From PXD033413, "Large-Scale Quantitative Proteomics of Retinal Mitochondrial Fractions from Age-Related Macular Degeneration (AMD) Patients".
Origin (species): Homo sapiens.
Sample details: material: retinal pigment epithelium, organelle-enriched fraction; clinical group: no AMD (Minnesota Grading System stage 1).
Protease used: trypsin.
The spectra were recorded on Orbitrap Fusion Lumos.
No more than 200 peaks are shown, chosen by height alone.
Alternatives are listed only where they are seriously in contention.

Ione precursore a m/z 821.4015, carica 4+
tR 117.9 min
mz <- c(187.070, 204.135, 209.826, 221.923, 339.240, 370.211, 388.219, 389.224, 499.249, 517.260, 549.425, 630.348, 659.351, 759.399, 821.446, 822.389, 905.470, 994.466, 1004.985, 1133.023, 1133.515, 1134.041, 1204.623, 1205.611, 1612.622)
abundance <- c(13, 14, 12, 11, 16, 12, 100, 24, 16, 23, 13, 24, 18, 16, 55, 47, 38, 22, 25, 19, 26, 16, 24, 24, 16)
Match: DSGFVHIHTPIITSNDSEGAGELFQLEPSGK - 0.90
PTMs: none; Formula: C144H220N38O50; Theoretical neutral mass: 3281.5841 Da; Mass error: -2.2 ppm; Source protein: Asparaginyl-tRNA synthetase (NARS2, Q96I59); Species: Homo sapiens; Precursor neutral mass: 3281.577 Da
Assigned peaks:
187.07	internal EG
204.14	y2
370.21	y4-H2O
388.22	y4
389.22	y4 M+1
499.25	y5-H2O
517.26	y5
630.35	y6
659.35	b12(2+)
905.47	y8
994.47	b9
1133.02	b22(2+)
1133.52	b22(2+) M+1
1204.62	b11